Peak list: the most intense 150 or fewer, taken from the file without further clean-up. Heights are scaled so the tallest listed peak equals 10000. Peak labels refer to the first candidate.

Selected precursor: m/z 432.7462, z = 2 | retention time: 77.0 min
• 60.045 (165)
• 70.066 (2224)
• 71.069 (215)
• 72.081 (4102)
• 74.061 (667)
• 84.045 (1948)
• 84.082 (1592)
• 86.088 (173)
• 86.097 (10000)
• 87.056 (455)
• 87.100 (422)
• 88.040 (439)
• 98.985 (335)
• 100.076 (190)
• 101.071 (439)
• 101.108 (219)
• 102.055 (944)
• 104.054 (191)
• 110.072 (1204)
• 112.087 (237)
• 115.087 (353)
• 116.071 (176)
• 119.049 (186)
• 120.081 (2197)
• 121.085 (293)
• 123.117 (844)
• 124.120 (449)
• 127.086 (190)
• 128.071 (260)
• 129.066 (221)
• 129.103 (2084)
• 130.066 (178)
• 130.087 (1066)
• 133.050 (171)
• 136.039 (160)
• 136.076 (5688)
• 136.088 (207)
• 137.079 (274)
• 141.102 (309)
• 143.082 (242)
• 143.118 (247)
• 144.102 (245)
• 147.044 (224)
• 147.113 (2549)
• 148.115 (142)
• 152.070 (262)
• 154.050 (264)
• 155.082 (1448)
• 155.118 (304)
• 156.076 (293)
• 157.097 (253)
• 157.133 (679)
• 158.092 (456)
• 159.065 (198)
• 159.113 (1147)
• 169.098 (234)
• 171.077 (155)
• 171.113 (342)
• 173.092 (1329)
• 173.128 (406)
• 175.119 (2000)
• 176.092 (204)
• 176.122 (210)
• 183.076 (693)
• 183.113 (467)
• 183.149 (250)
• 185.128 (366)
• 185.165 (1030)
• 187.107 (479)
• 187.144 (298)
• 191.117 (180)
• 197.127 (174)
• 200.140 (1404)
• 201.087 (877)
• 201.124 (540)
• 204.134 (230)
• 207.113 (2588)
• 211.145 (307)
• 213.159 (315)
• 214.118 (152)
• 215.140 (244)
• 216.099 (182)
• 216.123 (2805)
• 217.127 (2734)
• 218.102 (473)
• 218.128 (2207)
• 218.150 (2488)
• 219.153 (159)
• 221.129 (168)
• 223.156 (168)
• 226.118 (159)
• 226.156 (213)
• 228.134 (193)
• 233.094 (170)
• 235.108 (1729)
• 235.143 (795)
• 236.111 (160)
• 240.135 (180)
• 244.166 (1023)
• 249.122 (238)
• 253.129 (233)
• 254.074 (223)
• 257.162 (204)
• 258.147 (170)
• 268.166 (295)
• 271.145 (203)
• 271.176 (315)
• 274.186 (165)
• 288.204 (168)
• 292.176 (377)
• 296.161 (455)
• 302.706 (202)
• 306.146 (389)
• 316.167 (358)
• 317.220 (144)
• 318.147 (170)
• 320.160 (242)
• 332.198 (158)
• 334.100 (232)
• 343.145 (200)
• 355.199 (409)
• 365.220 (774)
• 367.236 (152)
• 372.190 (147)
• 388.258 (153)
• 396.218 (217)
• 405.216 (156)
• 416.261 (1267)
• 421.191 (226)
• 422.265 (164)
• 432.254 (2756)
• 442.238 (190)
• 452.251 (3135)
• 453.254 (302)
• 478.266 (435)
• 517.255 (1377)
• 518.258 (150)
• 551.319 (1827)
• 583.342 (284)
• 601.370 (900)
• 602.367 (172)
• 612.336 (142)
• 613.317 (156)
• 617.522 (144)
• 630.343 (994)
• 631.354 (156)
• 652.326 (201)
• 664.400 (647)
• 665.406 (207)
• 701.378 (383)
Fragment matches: [(147.113, "y1 +K"), (218.150, "y2 +A"), (365.220, "y3 +F"), (452.251, "y4 +S"), (551.319, "y5 +V"), (664.400, "y6 +L"), (201.087, "b2 +EA"), (129.103, "y1-H2O"), (130.087, "y1-NH3"), (200.140, "y2-H2O"), (201.124, "y2-NH3"), (183.076, "b2-H2O"), (296.161, "b3-H2O"), (102.055, "a1"), (173.092, "a2"), (306.146, "internal SFA"), (405.216, "internal VSFA"), (60.045, "immonium S"), (72.081, "immonium V"), (84.045, "immonium E-H2O"), (84.082, "immonium K-NH3"), (86.097, "immonium L/I"), (101.108, "immonium K"), (120.081, "immonium F"), (87.100, "immonium L/I iso1"), (121.085, "immonium F iso1"), (148.115, "y1 iso1"), (219.153, "y2 iso1"), (453.254, "y4 iso1"), (665.406, "y6 iso1")]
Peptide call: EALVSFAK - near certain, 99%
Modified residues: none
Monoisotopic mass: 863.4753 Da
Mass error: +3.0 ppm
Explained intensity: 41%
Bond coverage: 6 of 7
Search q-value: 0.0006
Stretches of unproven order: E1-A2

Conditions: Species in the dataset: Caenorhabditis elegans and Homo sapiens. Worm lysates were used for GFP-Trap or UV-crosslinked biotinylated-probe mRNA pull-down. Bound proteins were digested on-bead with the iST kit (trypsin) and measured label-free on a Q Exactive HF. Proteins were digested with trypsin. Which instrument and fragmentation? Q Exactive HF and HCD.